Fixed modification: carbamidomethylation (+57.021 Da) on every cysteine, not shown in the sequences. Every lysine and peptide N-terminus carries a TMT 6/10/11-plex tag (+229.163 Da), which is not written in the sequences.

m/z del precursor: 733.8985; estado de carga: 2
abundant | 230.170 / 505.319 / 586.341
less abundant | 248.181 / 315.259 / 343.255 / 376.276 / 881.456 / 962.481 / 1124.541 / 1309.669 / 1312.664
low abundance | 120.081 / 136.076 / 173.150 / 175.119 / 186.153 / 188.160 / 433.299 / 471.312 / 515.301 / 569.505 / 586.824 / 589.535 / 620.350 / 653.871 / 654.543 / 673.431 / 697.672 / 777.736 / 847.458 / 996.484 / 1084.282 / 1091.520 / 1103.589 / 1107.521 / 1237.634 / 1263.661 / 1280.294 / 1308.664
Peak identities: F immonium at 120.08 | cleaved tag at 230.17 | a1 at 315.26 | b1 at 343.26 | y1 at 376.28 | b2 at 471.31 | y2 at 505.32 | b3 at 586.34 | y3 at 620.35 | b5 at 847.46 | y5 at 881.46 | b6 at 962.48 | y6 at 996.48 | b7 at 1091.52 | y7-NH3 at 1107.52 | y7 at 1124.54
Likeliest peptide: IQDFNDEK
Estimated confidence: 99%
Calculated monoisotopic mass: 1465.7819 Da
Share of listed intensity explained: 71%

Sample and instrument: The sample was taken from Homo sapiens. Sample conditions: material: lung tissue; clinical group: never-smoker lung adenocarcinoma without EGFR or ALK alteration; extract: tryptic peptides, high-pH reversed-phase fraction, global proteome; fraction: 7. Protein digestion was performed with trypsin. Spectra were recorded on Q Exactive using HCD fragmentation.